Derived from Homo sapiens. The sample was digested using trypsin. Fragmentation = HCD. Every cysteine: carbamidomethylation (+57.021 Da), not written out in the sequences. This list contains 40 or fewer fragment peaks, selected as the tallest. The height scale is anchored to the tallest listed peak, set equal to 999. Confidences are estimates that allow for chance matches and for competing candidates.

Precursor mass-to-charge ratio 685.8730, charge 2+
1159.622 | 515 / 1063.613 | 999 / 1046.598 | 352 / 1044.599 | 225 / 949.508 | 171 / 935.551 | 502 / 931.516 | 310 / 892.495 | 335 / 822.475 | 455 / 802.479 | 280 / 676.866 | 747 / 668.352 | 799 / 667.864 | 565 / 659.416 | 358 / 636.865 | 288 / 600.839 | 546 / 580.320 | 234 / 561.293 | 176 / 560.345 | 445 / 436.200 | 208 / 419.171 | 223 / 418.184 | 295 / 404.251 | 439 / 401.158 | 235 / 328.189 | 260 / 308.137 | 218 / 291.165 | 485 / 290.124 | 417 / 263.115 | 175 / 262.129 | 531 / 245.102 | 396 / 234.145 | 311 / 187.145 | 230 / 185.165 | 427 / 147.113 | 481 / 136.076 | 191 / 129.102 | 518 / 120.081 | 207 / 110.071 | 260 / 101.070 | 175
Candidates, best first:
#1 (+42.01)-QHQLYVGVLGSK (firm)
Calculated mass: 1369.7354 Da
Mass error: -2.9 ppm
Bond coverage: 10 of 11
Protein match: N(G),N(G)-dimethylarginine dimethylaminohydrolase 1 (DDAH1, O94760)
Protein's organism: Homo sapiens
Matched peaks: [(1063.613, "y10"), (676.866, "parent-H2O^2"), (600.839, "y11^2"), (129.102, "y1-H2O"), (935.551, "y9"), (291.165, "y3"), (147.113, "y1"), (822.475, "y8"), (560.345, "y6"), (404.251, "y4"), (290.124, "b2-H2O"), (659.416, "y7"), (1046.598, "y10-NH3"), (234.145, "y2"), (418.184, "b3-H2O"), (110.071, "Imm-H"), (419.171, "b3-NH3"), (308.137, "b2"), (436.200, "b3"), (136.076, "Imm-Y"), (101.070, "Imm-Q"), (949.508, "b8-H2O")]